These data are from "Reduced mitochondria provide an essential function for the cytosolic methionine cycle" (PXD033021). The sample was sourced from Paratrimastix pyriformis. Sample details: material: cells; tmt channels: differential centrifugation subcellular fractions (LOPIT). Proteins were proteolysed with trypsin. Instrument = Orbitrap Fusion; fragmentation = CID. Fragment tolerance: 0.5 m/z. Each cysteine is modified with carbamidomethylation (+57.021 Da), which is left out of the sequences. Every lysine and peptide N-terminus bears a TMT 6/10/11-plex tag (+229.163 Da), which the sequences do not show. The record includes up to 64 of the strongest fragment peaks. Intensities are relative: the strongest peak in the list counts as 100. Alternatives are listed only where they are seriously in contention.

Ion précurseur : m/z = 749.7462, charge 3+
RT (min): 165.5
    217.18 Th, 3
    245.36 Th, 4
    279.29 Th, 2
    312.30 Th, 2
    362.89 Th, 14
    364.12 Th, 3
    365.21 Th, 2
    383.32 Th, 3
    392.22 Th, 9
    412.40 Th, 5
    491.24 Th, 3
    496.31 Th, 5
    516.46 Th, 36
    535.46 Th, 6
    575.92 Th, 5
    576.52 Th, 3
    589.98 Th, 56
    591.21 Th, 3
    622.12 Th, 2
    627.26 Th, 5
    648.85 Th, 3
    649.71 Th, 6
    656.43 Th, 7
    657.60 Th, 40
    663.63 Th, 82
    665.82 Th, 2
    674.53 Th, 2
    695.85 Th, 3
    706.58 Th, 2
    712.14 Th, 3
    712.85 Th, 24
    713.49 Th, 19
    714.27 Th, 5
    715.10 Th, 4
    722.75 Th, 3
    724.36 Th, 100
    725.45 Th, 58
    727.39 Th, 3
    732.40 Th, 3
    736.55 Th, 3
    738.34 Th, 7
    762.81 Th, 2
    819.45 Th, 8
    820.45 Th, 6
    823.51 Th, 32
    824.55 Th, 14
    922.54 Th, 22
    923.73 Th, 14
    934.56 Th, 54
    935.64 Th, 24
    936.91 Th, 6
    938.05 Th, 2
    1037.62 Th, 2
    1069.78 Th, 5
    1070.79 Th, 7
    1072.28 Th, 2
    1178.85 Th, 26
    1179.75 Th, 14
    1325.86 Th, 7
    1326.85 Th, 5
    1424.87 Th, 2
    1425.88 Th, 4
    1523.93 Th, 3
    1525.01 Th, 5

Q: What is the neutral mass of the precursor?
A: It comes to 2246.217 Da, via (m/z − 1.00728) × 3.

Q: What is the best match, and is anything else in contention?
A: LAELYDPFFVVPMLAHR, probability 99%

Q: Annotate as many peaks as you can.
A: 312.30 (y2), 362.89 (y6^2+), 383.32 (y3), 412.40 (y7^2+), 496.31 (y4), 516.46 (b7^2+), 535.46 (y9^2+), 589.98 (b8^2+), 627.26 (y5), 656.43 (b4), 657.60 (y11^2+), 663.63 (b9^2+), 712.85 (b10^2+), 724.36 (y6), 725.45 (y6 iso1), 819.45 (b5), 823.51 (y7), 824.55 (y7 iso1), 922.54 (y8), 923.73 (y8 iso1), 934.56 (b6), 935.64 (b6 iso1), 1178.85 (b8), 1179.75 (b8 iso1), 1325.86 (b9), 1326.85 (b9 iso1), 1424.87 (b10), 1523.93 (b11)

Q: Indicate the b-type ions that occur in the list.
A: b4, b5, b6, b7, b8, b9, b10 and b11.

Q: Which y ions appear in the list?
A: y2, y3, y4, y5, y6, y7, y8, y9 and y11.

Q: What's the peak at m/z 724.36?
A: That's y6 at m/z 724.36, in other words the last 6 residues (PMLAHR), charge 1+.